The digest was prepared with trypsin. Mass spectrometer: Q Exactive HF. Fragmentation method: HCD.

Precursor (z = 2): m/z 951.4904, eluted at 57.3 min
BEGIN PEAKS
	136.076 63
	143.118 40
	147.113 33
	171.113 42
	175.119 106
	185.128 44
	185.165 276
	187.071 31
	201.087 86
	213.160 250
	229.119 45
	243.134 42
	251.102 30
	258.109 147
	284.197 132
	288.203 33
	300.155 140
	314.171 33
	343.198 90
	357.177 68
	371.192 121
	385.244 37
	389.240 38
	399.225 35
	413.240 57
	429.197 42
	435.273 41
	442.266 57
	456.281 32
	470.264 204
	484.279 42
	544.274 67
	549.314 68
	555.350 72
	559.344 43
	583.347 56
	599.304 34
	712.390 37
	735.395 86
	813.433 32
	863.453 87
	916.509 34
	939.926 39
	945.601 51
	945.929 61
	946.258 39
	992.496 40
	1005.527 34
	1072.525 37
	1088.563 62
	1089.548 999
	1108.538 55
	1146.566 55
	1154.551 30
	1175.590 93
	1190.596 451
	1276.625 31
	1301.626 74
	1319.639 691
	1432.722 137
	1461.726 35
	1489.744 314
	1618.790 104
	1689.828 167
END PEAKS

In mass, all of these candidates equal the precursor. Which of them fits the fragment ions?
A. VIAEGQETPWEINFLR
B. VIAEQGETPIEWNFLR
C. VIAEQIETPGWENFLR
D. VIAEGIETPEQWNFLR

Chosen: D (VIAEGIETPEQWNFLR).

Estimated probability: 99%
Annotated peaks: 175.119 (y1), 288.203 (y2), 435.273 (y3), 549.314 (y4), 735.395 (y5), 863.453 (y6), 992.496 (y7), 1089.548 (y8), 1190.596 (y9), 1319.639 (y10), 1432.722 (y11), 1489.744 (y12), 1618.790 (y13), 1689.828 (y14), 213.160 (b2), 284.197 (b3), 413.240 (b4), 470.264 (b5), 583.347 (b6), 712.390 (b7), 813.433 (b8), 1072.525 (y8-NH3), 1301.626 (y10-H2O), 185.165 (a2), 385.244 (a4), 442.266 (a5), 555.350 (a6), 143.118 (GI-CO internal), 171.113 (GI internal), 185.128 (IA internal), 187.071 (EG internal), 201.087 (AE internal), 243.134 (IE internal), 258.109 (EQ internal), 300.155 (EGI internal), 314.171 (IAE internal), 371.192 (IAEG internal), 429.197 (EGIE internal)